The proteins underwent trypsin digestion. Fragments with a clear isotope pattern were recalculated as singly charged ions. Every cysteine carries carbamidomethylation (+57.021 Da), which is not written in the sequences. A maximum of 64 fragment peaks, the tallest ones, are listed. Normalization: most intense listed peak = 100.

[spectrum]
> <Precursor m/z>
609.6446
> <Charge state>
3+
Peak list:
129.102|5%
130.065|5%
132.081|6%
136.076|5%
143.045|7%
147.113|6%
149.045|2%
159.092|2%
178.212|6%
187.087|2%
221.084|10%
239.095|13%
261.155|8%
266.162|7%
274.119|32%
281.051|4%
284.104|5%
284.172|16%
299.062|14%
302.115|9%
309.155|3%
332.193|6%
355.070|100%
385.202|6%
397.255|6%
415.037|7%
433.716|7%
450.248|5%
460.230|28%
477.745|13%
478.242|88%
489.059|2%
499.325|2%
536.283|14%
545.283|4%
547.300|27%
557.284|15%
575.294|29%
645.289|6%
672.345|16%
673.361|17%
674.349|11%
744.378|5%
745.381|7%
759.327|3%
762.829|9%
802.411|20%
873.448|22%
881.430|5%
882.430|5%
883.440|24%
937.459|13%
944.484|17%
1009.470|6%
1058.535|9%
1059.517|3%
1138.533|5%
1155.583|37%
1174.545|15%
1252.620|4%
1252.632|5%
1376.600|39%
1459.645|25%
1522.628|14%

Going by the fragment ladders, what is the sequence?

With a charge of 3+, the precursor at m/z 609.6446 amounts to 1825.912 Da as a neutral molecule.

Starting from water plus a proton (19.018), the y series reads from the C-terminus:
y1 147.113: +128.095 = K
y2 284.172: +137.059 = H
y3 397.255: +113.083 = L/I
y5 673.361: +276.106 = a gap that fits E + F (order open)
y6 802.411: +129.050 = E
y7 873.448: +71.037 = A
y8 944.484: +71.036 = A
y9 1058.535: +114.051 = N
y10 1155.583: +97.048 = P
y11 1252.632: +97.049 = P
The last y ion falls 574.29 short of MH+, which corresponds to a stretch that the mass alone does not identify

We read the b series from the N-terminus, starting from a proton (1.007):
b? 478.242: +477.235 = a stretch that the mass alone does not identify
b? 575.294: +97.052 = P
b? 672.345: +97.051 = P
b? 883.440: +211.095 = a gap that fits N + P (order open)

That gives {477.235}PPPNAAE{276.106}LHK; these steps do not settle the rest. Read L as L or I.

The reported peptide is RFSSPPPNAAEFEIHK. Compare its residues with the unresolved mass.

477.235: RFSS, 477.234 by calculation
276.106: FE, 276.111 by calculation
The whole peptide comes to 1825.911 Da, against 1825.912 measured.

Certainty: high, 99%
Fragment ions:
147.113: y1 +K
284.172: y2 +H
397.255: y3 +I
673.361: y5 +FE
802.411: y6 +E
873.448: y7 +A
944.484: y8 +A
1058.535: y9 +N
1155.583: y10 +P
1252.632: y11 +P
478.242: b4
575.294: b5 +P
672.345: b6 +P
385.202: b7^2+ +P
883.440: b8 +N
477.745: b9^2+ +A
129.102: y1-H2O
266.162: y2-H2O
460.230: b4-H2O
557.284: b5-H2O
433.716: b8-NH3^2+
937.459: b9-NH3
450.248: a4
547.300: a5
309.155: int(PPN)